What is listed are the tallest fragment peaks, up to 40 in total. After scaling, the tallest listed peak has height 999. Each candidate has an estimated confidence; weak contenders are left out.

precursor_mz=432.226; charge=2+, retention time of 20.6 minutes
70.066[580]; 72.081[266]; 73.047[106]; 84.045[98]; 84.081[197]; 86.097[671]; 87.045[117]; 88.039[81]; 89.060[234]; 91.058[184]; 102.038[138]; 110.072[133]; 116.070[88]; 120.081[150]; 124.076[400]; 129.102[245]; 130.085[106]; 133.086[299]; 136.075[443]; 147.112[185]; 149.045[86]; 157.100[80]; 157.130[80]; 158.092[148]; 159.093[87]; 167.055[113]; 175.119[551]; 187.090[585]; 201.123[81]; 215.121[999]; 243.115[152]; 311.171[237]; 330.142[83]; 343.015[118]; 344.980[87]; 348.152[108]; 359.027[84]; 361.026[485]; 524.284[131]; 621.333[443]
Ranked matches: no reliable match

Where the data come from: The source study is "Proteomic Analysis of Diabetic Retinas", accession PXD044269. Sample from Mus musculus. Experimental condition: strain: C57BL/6J; material: retina; extract: global proteome (no glycan enrichment). The peptides result from digestion with trypsin. Mass spectrometer LTQ Orbitrap Velos, fragmentation HCD.